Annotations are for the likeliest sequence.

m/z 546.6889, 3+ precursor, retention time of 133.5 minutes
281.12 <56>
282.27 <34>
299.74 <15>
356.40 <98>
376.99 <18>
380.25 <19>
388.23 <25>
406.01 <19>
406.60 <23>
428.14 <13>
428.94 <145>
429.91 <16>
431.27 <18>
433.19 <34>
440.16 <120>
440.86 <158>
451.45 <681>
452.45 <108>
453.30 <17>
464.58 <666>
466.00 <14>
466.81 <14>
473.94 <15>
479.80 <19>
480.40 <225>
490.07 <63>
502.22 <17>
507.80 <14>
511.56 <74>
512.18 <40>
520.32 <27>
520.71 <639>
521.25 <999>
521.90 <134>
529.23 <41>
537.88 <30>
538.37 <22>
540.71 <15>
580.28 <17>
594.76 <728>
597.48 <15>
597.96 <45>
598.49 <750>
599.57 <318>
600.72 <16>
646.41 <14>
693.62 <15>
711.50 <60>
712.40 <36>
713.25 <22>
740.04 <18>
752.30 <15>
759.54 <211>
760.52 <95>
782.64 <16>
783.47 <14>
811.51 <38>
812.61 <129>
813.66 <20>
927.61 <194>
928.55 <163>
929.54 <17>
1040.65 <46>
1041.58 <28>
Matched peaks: y3^2 (356.40); b5^2 (428.94); y5^2 (440.16); y1 (451.45); y1 isotope (452.45); b6^2 (464.58); b7^2 (521.25); b8^2 (594.76); y2 (598.49); y2 isotope (599.57); y3 (711.50); y3 isotope (712.40); b4 (759.54); b4 isotope (760.52); b6 (927.61); b7 (1040.65); b7 isotope (1041.58)
Leading candidate: [TMTpro]-IIDLPALFK[TMTpro] [high, 99%]
PTMs: a TMTpro tag on the N-terminus and a TMTpro tag on K9; Chemical formula: C67[13C]14H134N12[15N]4O18; Calculated mass: 1637.0413 Da; Precursor mass error: +2.2 ppm; Explained intensity: 68%; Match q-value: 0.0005; From protein: Protein-arginine deiminase type-2 (Padi2, Q08642); Cleavage: one end was not made by the enzyme

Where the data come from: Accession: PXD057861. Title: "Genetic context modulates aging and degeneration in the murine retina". This sample is of Mus musculus origin. Proteomics part of a multi-omics study of retinal aging across nine genetically diverse mouse strains (C57BL/6J, 129S1/SvImJ, NZO/HlLtJ, WSB/EiJ, CAST/EiJ, PWK/PhJ, NOD/ShiLtJ, A/J, BALB/cJ) at 4, 12 and 18+ months in both sexes. Retinal samples were randomized into TMTpro 16-plex multiplexes with a pooled carrier channel, so each run mixes strains and ages. The sample: material: retina; mixed conditions: nine mouse strains at 4, 12 and 18 months, both sexes, plus pooled carrier channel. The digest was prepared with trypsin. The measurements used Orbitrap Eclipse as the mass spectrometer and CID for fragmentation. The fragment scans are low resolution (about ±0.5 m/z).